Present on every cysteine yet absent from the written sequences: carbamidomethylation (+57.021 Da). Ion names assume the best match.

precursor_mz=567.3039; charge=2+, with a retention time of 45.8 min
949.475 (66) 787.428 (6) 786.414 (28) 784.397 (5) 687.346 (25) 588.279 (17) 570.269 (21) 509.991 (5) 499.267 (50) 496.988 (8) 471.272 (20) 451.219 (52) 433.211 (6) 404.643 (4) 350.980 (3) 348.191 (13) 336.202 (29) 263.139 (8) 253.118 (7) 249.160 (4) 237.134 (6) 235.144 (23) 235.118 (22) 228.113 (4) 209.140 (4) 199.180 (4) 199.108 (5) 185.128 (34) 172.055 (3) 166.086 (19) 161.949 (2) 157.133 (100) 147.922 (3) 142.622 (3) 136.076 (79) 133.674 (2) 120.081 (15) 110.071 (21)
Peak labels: {"y1 +F": 166.086, "y2 +S": 253.118, "y4 +PT": 451.219, "y5 +H": 588.279, "y6 +V": 687.346, "y7 +V": 786.414, "y8 +Y": 949.475, "b2 +AL": 185.128, "b3 +Y": 348.191, "y4-H2O": 433.211, "y5-H2O": 570.269, "a2": 157.133, "internal PT": 199.108, "internal VH-CO": 209.140, "internal HP": 235.118, "internal YV-CO": 235.144, "internal VH": 237.134, "internal YV": 263.139, "internal VVH": 336.202, "internal YVVH": 499.267, "imm. H": 110.071, "imm. F": 120.081, "imm. Y": 136.076}
Candidate: ALYVVHPTSF
Probability correct: 0.99
Modified residues: none | Error: +1.4 ppm | Source protein: Rho GTPase-activating protein 8 (ARHGAP8, P85298)

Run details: Sample from Homo sapiens. Fragmentation method: HCD.